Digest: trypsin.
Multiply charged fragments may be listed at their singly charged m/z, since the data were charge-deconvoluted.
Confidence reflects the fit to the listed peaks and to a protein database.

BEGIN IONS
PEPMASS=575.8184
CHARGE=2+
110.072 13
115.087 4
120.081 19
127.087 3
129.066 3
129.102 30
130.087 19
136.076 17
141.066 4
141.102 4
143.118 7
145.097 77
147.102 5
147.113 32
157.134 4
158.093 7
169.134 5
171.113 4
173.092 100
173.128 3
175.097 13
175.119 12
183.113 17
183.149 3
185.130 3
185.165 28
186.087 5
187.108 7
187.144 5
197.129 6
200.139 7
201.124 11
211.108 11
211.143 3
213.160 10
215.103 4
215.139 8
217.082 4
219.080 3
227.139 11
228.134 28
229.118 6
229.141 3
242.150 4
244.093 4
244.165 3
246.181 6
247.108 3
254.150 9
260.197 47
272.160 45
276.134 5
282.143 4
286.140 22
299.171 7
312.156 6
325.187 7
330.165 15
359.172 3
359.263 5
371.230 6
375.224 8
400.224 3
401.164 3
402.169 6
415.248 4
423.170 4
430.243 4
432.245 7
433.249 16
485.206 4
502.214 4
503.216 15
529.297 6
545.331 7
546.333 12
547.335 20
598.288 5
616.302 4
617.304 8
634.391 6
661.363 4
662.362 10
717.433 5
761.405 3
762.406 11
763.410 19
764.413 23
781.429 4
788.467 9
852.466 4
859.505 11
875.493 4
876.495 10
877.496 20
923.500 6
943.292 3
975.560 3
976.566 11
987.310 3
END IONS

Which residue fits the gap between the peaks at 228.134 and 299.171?
The separation is 71.037, consistent with alanine (A) at residue mass 71.037.

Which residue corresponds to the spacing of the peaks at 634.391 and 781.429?
The spacing of 147.038 matches methionine (M) with oxidation, whose residue mass is 147.035.

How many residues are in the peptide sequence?
Peptide length = 10 residues.

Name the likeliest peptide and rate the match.
LNAAM[Oxidation]FQLVK (confidence 99%)

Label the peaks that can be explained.
- imm. F, 120.08
- y1-H2O, 129.10
- y1-NH3, 130.09
- y1, 147.11
- a2, 200.14
- b2-NH3, 211.11
- b2, 228.13
- y2, 246.18
- b3-NH3, 282.14
- b3, 299.17
- y3, 359.26
- y5, 634.39
- y6-CH4SO, 717.43
- y6, 781.43
- y7-CH4SO, 788.47
- y7, 852.47
- y8-CH4SO, 859.51
- y8, 923.50

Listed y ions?
y1, y2, y3, y5, y6, y7 and y8.

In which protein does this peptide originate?
Dicer-2-PA (A0A2P1DM58, Spodoptera frugiperda), residues 805 to 814; the same sequence is also encoded elsewhere (other genes: 2).

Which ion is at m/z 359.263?
The peak at m/z 359.263 is y3: the last 3 residues (LVK), charge 1+.

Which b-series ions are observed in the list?
b2 and b3.